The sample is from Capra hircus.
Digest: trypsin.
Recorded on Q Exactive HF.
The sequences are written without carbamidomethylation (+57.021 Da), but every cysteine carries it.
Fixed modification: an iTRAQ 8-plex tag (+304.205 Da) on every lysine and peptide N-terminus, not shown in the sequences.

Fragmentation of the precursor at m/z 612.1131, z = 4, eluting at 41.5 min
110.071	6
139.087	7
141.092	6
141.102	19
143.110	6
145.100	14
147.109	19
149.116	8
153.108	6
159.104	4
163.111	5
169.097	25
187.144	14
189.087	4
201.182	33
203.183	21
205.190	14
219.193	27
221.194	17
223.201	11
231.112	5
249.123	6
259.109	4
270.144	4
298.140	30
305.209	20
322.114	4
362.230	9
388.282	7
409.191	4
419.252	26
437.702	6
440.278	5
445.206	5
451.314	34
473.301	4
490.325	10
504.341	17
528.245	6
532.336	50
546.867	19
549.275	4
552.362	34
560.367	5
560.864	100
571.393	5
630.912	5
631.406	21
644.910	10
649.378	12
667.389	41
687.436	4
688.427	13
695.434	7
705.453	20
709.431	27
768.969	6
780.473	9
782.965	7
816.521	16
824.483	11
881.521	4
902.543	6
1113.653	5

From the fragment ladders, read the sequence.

Converting the precursor at m/z 612.1131 (4+) to neutral mass gives 2444.423 Da.

Starting from water plus a proton (19.018), the y series reads from the C-terminus:
y1 451.314: +432.296 = K(+304.21)
y2 552.362: +101.048 = T
y3 667.389: +115.027 = D
y4 780.473: +113.084 = L/I
y5 881.521: +101.048 = T
MH+ minus the last y ion: 1563.91 = residues not identified by this step

b series, N-terminal end first, starting from the mass of a proton (1.007):
b1 362.230: +361.223 = G with the terminal +304.21
b2 419.252: +57.022 = G
b3 532.336: +113.084 = L/I
b4 631.406: +99.070 = V
b5 688.427: +57.021 = G

Joining the ladders at b 688.427 and y 881.521: 876.49 = residues not identified by this step

So far the sequence reads GGLVG(876.49 Da)TLDTK, with masses in place of the unread parts. Mass does not tell L from I, so L stands for either.

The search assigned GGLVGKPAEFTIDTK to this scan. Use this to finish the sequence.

876.49: K[iTRAQ8plex]PAEF, 876.501 by calculation
Calculated mass 2444.441 Da; observed 2444.423 Da.

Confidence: secure, 99%
Labelled peaks: 451.314 y1 | 552.362 y2 | 667.389 y3 | 780.473 y4 | 881.521 y5 | 362.230 b1 | 419.252 b2 | 532.336 b3 | 631.406 b4 | 688.427 b5 | 560.864 b6++ | 644.910 b8++ | 709.431 b9++ | 782.965 b10++ | 649.378 y3-H2O | 824.483 b11-H2O++ | 504.341 a3 | 141.102 internal PA-CO | 169.097 internal PA | 231.112 internal FT-H2O | 249.123 internal FT | 298.140 internal PAE | 445.206 internal PAEF | 490.325 internal GK | 305.209 tag ion